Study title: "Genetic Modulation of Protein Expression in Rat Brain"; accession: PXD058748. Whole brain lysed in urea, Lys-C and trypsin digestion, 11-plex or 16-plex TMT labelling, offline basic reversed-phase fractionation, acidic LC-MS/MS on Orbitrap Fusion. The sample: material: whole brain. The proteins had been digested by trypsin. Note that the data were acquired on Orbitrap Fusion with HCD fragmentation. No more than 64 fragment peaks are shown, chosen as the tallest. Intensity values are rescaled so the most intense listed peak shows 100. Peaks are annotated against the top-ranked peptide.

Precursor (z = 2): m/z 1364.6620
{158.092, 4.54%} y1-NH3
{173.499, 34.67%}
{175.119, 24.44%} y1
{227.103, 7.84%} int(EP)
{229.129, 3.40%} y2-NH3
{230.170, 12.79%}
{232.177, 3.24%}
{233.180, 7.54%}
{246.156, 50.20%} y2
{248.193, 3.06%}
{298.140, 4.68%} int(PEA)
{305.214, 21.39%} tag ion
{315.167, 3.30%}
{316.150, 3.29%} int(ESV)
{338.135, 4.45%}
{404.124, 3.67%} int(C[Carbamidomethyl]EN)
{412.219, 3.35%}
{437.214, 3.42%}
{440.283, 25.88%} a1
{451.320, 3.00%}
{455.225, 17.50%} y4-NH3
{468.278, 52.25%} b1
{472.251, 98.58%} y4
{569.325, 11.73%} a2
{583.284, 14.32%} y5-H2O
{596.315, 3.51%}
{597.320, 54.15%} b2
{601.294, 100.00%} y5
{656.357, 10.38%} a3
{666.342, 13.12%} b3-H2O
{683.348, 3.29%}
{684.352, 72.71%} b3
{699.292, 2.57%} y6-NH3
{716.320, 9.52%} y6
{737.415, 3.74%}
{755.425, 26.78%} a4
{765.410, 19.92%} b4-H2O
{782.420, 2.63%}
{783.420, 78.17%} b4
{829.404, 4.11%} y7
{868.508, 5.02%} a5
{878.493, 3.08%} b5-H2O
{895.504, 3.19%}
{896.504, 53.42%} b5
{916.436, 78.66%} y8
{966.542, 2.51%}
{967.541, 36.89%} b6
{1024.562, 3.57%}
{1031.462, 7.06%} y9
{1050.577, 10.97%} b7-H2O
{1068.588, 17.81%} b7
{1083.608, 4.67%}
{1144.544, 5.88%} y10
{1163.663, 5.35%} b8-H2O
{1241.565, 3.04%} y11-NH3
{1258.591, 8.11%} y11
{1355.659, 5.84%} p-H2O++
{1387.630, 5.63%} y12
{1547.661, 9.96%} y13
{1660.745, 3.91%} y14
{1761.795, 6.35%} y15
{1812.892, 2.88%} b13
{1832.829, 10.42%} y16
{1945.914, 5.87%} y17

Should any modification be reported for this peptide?
Yes, this peptide has a TMTpro tag on the N-terminus and carbamidomethylation on C9.

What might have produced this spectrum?
[TMTpro]-YESVIATLC[Carbamidomethyl]ENLDSLDEPEAR
Match probability: 0.99

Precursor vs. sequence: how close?
Compared with the calculated m/z (1364.6690), the error amounts to -5.1 ppm.